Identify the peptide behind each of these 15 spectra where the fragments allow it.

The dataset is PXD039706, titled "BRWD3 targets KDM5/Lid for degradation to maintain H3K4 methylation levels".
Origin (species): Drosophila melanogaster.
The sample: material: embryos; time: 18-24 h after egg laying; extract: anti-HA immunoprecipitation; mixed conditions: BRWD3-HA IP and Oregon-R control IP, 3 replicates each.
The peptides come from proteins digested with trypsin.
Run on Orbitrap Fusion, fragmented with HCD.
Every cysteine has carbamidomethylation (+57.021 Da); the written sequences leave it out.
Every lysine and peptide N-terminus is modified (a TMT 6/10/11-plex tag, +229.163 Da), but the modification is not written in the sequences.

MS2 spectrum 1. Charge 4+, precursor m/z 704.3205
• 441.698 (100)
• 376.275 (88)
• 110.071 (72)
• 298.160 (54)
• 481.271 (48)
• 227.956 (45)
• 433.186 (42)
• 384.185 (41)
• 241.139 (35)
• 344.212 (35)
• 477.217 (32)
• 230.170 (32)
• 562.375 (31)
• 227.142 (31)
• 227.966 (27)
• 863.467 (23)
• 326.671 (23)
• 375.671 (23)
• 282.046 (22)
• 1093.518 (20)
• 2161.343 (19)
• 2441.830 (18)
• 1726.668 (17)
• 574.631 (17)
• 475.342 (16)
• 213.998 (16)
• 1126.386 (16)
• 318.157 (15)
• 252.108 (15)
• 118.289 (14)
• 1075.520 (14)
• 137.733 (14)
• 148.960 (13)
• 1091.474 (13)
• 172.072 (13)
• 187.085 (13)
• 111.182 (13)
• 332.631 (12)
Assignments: 376.275 [y1] | 475.342 [y2] | 562.375 [y3] | 863.467 [y6] | 1093.518 [y8] | 344.212 [b1] | 481.271 [b2] | 241.139 [b2 2+] | 298.160 [b3 2+] | 326.671 [b4 2+] | 384.185 [b5 2+] | 441.698 [b6 2+] | 477.217 [b7 2+] | 318.157 [b4-NH3 2+] | 375.671 [b5-NH3 2+] | 433.186 [b6-NH3 2+] | 172.072 [int. NG] | 252.108 [int. HN] | 110.071 [immonium H] | 230.170 [tag ion]
Putative IDs:
1. NHNGDDATGNGSSHQDDGDESVK: firm

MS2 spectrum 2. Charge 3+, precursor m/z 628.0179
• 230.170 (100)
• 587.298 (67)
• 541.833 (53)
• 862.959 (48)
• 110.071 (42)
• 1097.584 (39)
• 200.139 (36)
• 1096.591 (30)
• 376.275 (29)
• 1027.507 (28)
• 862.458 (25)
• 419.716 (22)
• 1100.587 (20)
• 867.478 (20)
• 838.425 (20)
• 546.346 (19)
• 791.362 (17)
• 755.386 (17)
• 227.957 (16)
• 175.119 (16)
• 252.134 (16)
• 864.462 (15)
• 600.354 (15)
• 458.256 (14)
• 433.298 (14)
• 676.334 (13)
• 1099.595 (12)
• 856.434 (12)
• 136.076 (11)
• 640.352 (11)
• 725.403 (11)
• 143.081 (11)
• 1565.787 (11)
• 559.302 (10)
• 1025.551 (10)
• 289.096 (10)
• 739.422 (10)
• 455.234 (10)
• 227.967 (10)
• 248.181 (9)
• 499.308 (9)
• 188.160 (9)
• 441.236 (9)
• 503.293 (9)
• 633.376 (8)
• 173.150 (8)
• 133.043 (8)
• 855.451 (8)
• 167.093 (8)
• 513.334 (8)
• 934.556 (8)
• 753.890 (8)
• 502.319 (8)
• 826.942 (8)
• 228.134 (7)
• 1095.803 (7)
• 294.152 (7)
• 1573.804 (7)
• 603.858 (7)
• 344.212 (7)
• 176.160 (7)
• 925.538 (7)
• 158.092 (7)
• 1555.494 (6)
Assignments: 376.275 [y1] | 633.376 [y3] | 546.346 [y5 2+] | 603.858 [y6 2+] | 676.334 [b4] | 791.362 [b5] | 753.890 [b9 2+] | 230.170 [tag ion]
Putative IDs:
1. TETDDTKQEK: good

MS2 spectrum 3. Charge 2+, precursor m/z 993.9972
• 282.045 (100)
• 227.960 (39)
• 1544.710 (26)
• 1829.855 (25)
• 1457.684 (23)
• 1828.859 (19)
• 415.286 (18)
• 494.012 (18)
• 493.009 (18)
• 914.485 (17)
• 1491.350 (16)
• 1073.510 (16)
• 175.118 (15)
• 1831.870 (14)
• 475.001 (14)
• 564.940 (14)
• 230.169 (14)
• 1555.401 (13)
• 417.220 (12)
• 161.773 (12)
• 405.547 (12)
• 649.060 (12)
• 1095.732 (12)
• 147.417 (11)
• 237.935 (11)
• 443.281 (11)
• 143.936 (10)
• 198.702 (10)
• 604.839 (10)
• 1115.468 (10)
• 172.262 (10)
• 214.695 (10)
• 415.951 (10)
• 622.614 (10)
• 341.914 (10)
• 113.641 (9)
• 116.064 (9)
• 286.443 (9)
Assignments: 175.118 [y1] | 417.220 [y4] | 1073.510 [y12] | 1457.684 [y18] | 1544.710 [y19] | 443.281 [b3] | 914.485 [b10] | 415.286 [a3] | 230.169 [tag ion]
Putative IDs:
1. GGVSGGGGGVSGGAQANAGQGR: tentative

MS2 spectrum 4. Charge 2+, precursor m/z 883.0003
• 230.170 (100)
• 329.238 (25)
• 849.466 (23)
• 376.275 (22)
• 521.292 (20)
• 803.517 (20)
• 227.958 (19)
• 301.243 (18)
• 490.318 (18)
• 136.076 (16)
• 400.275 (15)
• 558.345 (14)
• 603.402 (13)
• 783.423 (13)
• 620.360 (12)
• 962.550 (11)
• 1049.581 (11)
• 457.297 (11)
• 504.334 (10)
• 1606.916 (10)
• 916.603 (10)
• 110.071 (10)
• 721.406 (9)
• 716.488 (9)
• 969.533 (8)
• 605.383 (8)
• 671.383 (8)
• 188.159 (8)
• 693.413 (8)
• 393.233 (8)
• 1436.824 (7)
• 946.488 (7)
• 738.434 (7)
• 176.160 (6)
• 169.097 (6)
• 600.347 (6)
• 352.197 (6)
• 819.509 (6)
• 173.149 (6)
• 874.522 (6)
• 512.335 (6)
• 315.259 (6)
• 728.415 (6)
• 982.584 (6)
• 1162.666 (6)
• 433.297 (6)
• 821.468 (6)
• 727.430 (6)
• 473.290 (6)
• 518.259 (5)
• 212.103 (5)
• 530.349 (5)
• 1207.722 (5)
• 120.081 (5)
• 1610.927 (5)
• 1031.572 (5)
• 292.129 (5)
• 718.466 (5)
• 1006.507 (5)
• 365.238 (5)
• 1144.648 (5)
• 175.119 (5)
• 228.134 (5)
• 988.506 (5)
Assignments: 376.275 [y1] | 433.297 [y2] | 504.334 [y3] | 605.383 [y4] | 718.466 [y5] | 819.509 [y6] | 982.584 [y7] | 393.233 [b1] | 521.292 [b2] | 620.360 [b3] | 783.423 [b4] | 946.488 [b5] | 365.238 [a1] | 136.076 [immonium Y] | 230.170 [tag ion]
Putative IDs:
1. YQVYYTLTAGK: firm

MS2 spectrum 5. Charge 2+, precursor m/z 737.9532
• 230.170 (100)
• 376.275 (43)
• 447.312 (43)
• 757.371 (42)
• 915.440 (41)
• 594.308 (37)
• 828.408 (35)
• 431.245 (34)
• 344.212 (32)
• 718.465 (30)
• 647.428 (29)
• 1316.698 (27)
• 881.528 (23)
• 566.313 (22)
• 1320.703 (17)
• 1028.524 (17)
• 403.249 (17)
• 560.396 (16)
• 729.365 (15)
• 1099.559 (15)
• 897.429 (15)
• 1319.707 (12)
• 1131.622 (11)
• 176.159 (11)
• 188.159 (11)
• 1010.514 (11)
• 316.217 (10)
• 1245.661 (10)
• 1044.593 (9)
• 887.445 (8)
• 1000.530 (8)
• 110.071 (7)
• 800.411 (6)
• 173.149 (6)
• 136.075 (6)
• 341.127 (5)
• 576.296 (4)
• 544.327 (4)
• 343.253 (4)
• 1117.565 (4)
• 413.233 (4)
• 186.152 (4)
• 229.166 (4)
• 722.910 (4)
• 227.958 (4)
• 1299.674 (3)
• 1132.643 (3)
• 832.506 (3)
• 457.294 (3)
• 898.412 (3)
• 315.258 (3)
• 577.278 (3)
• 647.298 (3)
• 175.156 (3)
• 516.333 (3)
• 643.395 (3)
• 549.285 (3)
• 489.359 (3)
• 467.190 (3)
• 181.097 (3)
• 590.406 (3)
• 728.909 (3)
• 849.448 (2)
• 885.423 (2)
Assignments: 376.275 [y1] | 489.359 [y2] | 590.406 [y3] | 718.465 [y4] | 832.506 [y5] | 1132.643 [y8] | 343.253 [b1] | 457.294 [b2] | 544.327 [b3] | 643.395 [b4] | 315.258 [a1] | 516.333 [a3] | 230.170 [tag ion]
Putative IDs:
1. LNSVNQTLK: good

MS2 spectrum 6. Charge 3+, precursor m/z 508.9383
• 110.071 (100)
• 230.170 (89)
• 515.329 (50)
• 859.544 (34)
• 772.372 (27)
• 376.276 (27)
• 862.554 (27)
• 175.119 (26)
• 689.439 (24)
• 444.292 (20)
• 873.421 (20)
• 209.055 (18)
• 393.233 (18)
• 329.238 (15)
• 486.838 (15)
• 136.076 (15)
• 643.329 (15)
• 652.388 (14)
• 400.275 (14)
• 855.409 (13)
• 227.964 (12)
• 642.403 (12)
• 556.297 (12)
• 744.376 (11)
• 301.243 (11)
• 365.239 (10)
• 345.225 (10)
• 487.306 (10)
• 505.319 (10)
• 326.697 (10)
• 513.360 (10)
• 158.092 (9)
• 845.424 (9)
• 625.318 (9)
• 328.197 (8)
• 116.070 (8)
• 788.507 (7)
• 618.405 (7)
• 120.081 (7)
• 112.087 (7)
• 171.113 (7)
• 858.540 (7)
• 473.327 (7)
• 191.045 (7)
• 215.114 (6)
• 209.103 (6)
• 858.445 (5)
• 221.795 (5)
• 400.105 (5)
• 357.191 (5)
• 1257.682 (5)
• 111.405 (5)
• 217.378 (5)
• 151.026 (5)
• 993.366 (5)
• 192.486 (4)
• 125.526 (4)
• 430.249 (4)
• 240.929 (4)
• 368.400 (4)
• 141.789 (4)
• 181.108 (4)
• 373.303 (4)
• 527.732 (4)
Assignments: 175.119 [y1] | 345.225 [y3] | 444.292 [y4] | 515.329 [y5] | 652.388 [y6] | 326.697 [y6 2+] | 393.233 [b1] | 556.297 [b2] | 643.329 [b3] | 772.372 [b4] | 873.421 [b5] | 158.092 [y1-NH3] | 215.114 [y2-NH3] | 328.197 [y3-NH3] | 625.318 [b3-H2O] | 855.409 [b5-H2O] | 365.239 [a1] | 744.376 [a4] | 845.424 [a5] | 171.113 [int. AV] | 181.108 [int. HA-CO] | 209.103 [int. HA] | 110.071 [immonium H] | 112.087 [immonium R-NH3] | 136.076 [immonium Y] | 230.170 [tag ion]
Putative IDs:
1. YYSETHAVLGR: firm

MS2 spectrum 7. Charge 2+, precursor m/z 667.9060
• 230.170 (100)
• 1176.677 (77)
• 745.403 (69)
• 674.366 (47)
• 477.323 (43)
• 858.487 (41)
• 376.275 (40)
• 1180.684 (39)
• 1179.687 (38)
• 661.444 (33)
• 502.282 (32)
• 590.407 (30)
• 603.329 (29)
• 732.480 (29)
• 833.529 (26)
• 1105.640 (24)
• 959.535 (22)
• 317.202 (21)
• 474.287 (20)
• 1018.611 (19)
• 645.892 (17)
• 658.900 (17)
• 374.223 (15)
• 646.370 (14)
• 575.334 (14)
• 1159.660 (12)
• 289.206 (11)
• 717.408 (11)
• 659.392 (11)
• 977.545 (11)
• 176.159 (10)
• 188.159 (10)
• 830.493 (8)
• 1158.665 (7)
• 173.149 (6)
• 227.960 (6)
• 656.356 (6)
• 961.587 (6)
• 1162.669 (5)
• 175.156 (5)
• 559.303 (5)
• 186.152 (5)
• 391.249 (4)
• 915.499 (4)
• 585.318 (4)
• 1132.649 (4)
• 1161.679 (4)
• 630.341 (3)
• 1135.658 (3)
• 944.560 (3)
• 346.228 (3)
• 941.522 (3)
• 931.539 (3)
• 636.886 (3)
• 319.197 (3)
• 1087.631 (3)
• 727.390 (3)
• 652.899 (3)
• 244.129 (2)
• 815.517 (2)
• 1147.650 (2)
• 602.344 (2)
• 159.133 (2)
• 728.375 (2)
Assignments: 376.275 [y1] | 477.323 [y2] | 590.407 [y3] | 661.444 [y4] | 732.480 [y5] | 833.529 [y6] | 961.587 [y7] | 1018.611 [y8] | 317.202 [b1] | 374.223 [b2] | 502.282 [b3] | 603.329 [b4] | 674.366 [b5] | 745.403 [b6] | 858.487 [b7] | 959.535 [b8] | 815.517 [y6-H2O] | 944.560 [y7-NH3] | 585.318 [b4-H2O] | 656.356 [b5-H2O] | 727.390 [b6-H2O] | 728.375 [b6-NH3] | 941.522 [b8-H2O] | 289.206 [a1] | 346.228 [a2] | 474.287 [a3] | 575.334 [a4] | 646.370 [a5] | 717.408 [a6] | 830.493 [a7] | 931.539 [a8] | 658.900 [parent-H2O 2+] | 659.392 [parent-NH3 2+] | 244.129 [int. TAA] | 230.170 [tag ion]
Putative IDs:
1. SGQTAALTK: firm

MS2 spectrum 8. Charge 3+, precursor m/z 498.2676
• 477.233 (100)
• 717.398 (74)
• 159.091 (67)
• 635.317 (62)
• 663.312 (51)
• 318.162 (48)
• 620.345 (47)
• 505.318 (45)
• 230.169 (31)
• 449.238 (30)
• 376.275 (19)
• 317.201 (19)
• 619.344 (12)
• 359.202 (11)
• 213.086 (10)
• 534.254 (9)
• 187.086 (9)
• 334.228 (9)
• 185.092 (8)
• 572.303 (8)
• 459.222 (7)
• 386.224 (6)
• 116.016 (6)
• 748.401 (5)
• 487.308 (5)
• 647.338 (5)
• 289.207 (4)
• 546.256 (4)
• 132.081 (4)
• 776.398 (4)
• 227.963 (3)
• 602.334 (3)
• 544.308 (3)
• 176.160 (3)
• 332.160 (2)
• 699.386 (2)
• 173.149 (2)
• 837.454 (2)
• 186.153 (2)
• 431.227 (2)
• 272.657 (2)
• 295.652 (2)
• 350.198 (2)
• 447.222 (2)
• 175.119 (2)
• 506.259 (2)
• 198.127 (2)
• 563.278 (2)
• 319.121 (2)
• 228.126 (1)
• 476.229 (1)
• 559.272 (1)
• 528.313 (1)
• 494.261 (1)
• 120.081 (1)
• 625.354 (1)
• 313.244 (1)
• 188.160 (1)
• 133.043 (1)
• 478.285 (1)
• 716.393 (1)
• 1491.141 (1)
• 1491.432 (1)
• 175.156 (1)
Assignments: 376.275 [y1] | 505.318 [y2] | 620.345 [y3] | 717.398 [y4] | 359.202 [y4 2+] | 317.201 [b1] | 477.233 [b2] | 663.312 [b3] | 776.398 [b4] | 487.308 [y2-H2O] | 602.334 [y3-H2O] | 699.386 [y4-H2O] | 350.198 [y4-H2O 2+] | 459.222 [b2-H2O] | 289.207 [a1] | 449.238 [a2] | 635.317 [a3] | 748.401 [a4] | 185.092 [int. PD-CO] | 213.086 [int. PD] | 133.043 [immonium C(cam)] | 159.091 [immonium W] | 230.169 [tag ion]
Putative IDs:
1. SCWIPDEK: firm

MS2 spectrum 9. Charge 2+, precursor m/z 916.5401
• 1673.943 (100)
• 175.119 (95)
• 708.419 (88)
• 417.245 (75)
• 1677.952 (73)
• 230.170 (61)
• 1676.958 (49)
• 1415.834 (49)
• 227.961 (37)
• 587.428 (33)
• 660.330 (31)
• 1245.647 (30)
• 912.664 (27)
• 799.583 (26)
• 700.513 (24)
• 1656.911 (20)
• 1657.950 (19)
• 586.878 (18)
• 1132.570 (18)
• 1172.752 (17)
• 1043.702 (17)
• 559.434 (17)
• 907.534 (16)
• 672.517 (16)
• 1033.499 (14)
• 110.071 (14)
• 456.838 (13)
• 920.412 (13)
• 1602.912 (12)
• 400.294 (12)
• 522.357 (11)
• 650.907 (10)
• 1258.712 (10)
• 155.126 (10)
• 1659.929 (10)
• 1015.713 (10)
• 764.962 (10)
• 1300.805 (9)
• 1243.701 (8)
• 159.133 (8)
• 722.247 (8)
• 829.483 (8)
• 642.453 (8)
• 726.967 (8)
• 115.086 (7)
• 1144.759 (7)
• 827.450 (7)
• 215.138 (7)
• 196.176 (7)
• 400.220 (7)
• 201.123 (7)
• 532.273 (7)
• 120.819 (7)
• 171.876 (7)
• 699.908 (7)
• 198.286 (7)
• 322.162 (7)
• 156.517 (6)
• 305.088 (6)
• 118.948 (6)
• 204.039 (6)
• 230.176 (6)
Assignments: 175.119 [y1] | 417.245 [y3] | 532.273 [y4] | 660.330 [y5] | 920.412 [y7] | 1033.499 [y8] | 1132.570 [y9] | 1245.647 [y10] | 587.428 [b1] | 700.513 [b2] | 799.583 [b3] | 912.664 [b4] | 1043.702 [b5] | 522.357 [b5 2+] | 1172.752 [b6] | 586.878 [b6 2+] | 1300.805 [b7] | 650.907 [b7 2+] | 1415.834 [b8] | 708.419 [b8 2+] | 764.962 [b9 2+] | 1657.950 [b10] | 829.483 [b10 2+] | 400.220 [y3-NH3] | 699.908 [b8-NH3 2+] | 559.434 [a1] | 672.517 [a2] | 1015.713 [a5] | 1144.759 [a6] | 907.534 [parent-H2O 2+] | 230.170 [tag ion]
Putative IDs:
1. KLVLMEQDLER: firm

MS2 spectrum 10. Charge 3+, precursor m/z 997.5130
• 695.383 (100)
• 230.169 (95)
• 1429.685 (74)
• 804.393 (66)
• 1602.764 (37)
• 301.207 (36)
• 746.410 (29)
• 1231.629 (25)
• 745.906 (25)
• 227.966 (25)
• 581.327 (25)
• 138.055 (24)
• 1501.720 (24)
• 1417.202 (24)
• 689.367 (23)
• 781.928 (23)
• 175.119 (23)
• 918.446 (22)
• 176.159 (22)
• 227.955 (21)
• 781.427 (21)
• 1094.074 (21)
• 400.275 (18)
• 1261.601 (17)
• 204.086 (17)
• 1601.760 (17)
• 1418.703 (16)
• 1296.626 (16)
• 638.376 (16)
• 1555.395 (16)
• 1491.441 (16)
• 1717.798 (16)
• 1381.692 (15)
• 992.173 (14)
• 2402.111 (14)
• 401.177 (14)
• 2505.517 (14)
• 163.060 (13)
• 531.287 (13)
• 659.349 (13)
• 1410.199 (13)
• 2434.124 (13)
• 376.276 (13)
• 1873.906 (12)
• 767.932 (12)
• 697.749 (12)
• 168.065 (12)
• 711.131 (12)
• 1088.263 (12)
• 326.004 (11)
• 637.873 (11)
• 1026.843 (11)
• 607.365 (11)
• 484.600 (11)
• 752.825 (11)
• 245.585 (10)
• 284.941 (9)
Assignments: 175.119 [y1] | 531.287 [y4] | 659.349 [y5] | 918.446 [y7] | 1261.601 [y10] | 1429.685 [y12] | 1601.760 [y14] | 1094.074 [y17 2+] | 301.207 [b1] | 400.275 [b2] | 689.367 [b5] | 804.393 [b6] | 581.327 [b7 2+] | 637.873 [b8 2+] | 695.383 [b9 2+] | 745.906 [b10 2+] | 781.427 [b11 2+] | 401.177 [y3-NH3] | 230.169 [tag ion] | 638.376 [b8 2+ isotope] | 746.410 [b10 2+ isotope] | 781.928 [b11 2+ isotope]
Putative IDs:
1. AVSSDDKIDTAPASQQMQQLNER: firm

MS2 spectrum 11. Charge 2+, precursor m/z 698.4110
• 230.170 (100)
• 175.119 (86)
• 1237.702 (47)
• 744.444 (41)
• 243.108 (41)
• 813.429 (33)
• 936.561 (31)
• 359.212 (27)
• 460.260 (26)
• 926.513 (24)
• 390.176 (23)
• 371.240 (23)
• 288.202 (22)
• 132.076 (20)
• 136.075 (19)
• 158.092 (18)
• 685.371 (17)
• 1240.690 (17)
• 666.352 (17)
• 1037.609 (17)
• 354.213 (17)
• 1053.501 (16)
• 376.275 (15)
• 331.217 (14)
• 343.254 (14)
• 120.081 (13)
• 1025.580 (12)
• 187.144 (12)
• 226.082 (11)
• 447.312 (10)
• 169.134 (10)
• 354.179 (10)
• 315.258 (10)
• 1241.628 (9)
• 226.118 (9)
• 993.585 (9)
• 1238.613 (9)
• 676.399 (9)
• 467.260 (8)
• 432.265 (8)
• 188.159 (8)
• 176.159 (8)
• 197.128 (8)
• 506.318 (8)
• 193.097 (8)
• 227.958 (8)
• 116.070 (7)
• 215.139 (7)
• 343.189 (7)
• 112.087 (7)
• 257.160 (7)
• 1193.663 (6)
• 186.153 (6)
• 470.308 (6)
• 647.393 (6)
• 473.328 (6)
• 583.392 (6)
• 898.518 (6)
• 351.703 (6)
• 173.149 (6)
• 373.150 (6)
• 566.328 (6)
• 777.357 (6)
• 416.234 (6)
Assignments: 175.119 [y1] | 371.240 [y3] | 470.308 [y4] | 583.392 [y5] | 936.561 [y8] | 1037.609 [y9] | 359.212 [b1] | 460.260 [b2] | 685.371 [b4] | 813.429 [b5] | 926.513 [b6] | 1025.580 [b7] | 158.092 [y1-NH3] | 257.160 [y2-NH3] | 354.213 [y3-NH3] | 331.217 [a1] | 432.265 [a2] | 898.518 [a6] | 354.179 [int. PQQ] | 467.260 [int. PQQL] | 566.328 [int. PQQLV] | 112.087 [immonium R-NH3] | 230.170 [tag ion]
Putative IDs:
1. ETPQQLVPVR: firm

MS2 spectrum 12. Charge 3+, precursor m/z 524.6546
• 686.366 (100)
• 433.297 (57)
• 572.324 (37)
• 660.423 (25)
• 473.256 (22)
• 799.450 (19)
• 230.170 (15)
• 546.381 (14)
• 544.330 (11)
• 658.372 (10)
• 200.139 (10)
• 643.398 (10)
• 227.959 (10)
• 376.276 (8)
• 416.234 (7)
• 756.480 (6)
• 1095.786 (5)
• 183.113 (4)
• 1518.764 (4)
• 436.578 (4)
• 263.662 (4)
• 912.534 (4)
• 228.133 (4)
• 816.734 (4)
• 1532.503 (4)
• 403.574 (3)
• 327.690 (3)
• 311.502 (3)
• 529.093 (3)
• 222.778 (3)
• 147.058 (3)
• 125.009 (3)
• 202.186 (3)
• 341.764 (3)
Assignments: 376.276 [y1] | 433.297 [y2] | 546.381 [y3] | 660.423 [y4] | 416.234 [b2] | 473.256 [b3] | 572.324 [b4] | 686.366 [b5] | 799.450 [b6] | 912.534 [b7] | 643.398 [y4-NH3] | 756.480 [y5-NH3] | 544.330 [a4] | 658.372 [a5] | 200.139 [int. NI-CO] | 228.133 [int. NI] | 230.170 [tag ion]
Putative IDs:
1. ADGVNILNLGK: firm

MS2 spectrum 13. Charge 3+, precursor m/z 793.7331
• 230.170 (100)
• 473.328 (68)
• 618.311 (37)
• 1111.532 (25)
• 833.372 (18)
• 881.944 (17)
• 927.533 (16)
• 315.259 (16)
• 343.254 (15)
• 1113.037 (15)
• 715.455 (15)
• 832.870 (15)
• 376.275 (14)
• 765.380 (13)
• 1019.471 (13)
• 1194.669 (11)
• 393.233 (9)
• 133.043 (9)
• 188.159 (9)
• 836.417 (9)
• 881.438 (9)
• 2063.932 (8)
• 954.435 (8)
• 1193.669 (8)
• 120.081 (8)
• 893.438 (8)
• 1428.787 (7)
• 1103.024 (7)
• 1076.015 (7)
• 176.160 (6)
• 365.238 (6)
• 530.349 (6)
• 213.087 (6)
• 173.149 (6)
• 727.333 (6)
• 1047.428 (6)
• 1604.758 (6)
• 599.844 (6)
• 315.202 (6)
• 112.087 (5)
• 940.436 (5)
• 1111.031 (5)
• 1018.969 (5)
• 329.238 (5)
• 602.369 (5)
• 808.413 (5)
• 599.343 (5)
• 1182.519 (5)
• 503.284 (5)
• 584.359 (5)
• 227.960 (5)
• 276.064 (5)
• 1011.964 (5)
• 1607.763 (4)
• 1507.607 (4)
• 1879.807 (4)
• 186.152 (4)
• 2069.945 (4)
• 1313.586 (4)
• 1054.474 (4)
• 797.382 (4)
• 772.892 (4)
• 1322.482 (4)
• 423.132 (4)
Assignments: 376.275 [y1] | 473.328 [y2] | 602.369 [y3] | 715.455 [y4] | 927.533 [y6] | 599.343 [y8 2+] | 881.438 [y13 2+] | 1018.969 [y15 2+] | 343.254 [b1] | 503.284 [b2] | 618.311 [b3] | 765.380 [b4] | 836.417 [b5] | 893.438 [b6] | 1182.519 [b8] | 832.870 [b12 2+] | 584.359 [y3-H2O] | 315.259 [a1] | 423.132 [int. CDF] | 112.087 [immonium R-NH3] | 120.081 [immonium F] | 133.043 [immonium C(cam)] | 230.170 [tag ion] | 599.844 [y8 2+ isotope] | 833.372 [b12 2+ isotope] | 881.944 [y13 2+ isotope] | 1019.471 [y15 2+ isotope]
Putative IDs:
1. ICDFAGCENRPDLEPK: firm

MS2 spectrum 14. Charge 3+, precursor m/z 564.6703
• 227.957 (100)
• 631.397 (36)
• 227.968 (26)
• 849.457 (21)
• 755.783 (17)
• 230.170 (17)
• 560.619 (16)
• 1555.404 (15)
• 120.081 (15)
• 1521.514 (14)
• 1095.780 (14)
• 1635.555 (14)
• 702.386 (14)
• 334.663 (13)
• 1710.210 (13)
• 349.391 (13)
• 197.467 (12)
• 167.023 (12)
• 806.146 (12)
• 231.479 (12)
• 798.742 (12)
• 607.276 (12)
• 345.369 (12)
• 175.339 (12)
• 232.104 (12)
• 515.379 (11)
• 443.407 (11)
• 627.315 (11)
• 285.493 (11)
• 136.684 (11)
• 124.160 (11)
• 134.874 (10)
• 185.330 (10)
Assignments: 631.397 [y4] | 702.386 [b4] | 849.457 [b5] | 120.081 [immonium F] | 230.170 [tag ion]
Putative IDs:
1. EEITFLVPASK: good

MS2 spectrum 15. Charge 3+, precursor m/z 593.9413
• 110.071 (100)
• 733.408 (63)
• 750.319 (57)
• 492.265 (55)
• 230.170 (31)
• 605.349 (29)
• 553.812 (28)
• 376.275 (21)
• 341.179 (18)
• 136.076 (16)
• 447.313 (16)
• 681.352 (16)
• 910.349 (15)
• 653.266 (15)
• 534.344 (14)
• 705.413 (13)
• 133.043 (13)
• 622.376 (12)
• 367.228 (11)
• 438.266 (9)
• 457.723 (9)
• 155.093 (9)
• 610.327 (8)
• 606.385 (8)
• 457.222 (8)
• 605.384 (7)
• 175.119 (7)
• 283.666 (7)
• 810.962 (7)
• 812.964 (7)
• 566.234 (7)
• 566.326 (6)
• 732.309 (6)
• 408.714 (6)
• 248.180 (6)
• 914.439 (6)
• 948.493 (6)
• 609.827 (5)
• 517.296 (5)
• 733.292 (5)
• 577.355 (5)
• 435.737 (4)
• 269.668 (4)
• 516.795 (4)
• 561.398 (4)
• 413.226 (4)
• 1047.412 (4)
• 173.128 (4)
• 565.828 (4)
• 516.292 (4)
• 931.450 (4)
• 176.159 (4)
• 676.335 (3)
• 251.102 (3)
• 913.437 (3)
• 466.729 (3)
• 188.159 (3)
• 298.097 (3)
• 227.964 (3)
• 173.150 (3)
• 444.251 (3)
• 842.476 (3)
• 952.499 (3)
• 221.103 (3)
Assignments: 175.119 [y1] | 566.234 [y5] | 653.266 [y6] | 750.319 [y7] | 910.349 [y8] | 1047.412 [y9] | 492.265 [b2] | 605.349 [b3] | 733.408 [b4] | 435.737 [b5 2+] | 732.309 [y7-H2O] | 733.292 [y7-NH3] | 577.355 [a3] | 705.413 [a4] | 298.097 [int. HC] | 110.071 [immonium H] | 133.043 [immonium C(cam)] | 230.170 [tag ion]
Putative IDs:
1. FDIQHCPSSSGCR: firm